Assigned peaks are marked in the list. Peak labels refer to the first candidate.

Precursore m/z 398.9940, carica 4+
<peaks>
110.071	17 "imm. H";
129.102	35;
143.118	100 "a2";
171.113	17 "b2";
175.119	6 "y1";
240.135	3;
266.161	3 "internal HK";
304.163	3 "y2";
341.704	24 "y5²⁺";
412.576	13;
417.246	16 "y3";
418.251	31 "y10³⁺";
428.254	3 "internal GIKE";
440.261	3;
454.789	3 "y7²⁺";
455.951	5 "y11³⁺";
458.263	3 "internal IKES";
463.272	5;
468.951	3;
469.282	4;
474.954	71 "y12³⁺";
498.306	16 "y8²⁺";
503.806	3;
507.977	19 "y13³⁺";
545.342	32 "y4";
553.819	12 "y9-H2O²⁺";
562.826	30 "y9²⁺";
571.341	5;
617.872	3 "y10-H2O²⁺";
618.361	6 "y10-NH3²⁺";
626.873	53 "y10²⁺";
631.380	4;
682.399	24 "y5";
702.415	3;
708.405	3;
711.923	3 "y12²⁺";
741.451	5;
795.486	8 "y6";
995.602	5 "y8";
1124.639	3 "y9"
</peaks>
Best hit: AVGIKESLIHKIER
ID confidence: very high, 99%
Mods: none
Molecular formula: C71H125N21O20
Theoretical neutral mass: 1591.9410 Da
Measured neutral mass: 1591.947 Da

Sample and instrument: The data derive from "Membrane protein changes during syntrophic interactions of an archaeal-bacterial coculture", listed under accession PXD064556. Species in the dataset: Nitratidesulfovibrio vulgaris str. Hildenborough and Methanococcus maripaludis S2. The sample: treatment: monoculture; material: whole cells; medium: CCMA medium, anaerobic, 37 °C; time: stationary phase. The protease used was trypsin. Fragment spectra were generated by HCD and measured on Orbitrap Exploris 480.